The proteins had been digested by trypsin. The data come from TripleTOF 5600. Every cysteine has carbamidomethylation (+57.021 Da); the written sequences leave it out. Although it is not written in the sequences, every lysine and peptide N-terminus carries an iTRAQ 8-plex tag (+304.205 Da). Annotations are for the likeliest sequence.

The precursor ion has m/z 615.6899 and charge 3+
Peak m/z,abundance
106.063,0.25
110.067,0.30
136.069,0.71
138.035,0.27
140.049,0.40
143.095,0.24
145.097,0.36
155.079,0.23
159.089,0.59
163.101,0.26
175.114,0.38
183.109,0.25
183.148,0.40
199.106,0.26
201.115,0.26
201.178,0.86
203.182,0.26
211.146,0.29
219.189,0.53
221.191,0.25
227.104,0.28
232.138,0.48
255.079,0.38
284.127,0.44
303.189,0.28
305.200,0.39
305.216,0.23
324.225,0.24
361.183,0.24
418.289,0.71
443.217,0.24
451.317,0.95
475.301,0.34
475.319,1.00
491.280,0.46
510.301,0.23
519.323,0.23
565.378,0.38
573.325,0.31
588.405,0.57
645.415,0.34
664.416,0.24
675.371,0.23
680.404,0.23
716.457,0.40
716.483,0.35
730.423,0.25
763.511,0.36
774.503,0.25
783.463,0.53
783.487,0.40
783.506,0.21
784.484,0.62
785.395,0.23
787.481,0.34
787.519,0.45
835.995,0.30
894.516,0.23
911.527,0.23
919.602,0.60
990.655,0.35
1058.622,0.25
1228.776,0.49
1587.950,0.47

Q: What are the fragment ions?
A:
232.138 y2 +GR
361.183 y3 +E
573.325 y5 +LV
783.463 y7 +PI
911.527 y8 +Q
418.289 b1 +L
475.319 b2 +G
588.405 b3 +I
716.457 b4 +Q
787.481 b5 +A
443.217 y4-NH3
894.516 y8-NH3
324.225 internal PIL

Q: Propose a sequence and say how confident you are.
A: LGIQAFQPILVEGR (confidence 0.99)

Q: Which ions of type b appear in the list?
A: b1, b2, b3, b4 and b5.

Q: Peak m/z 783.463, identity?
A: The identity of the m/z 783.463 peak is y7: the last 7 residues (PILVEGR), charge 1+.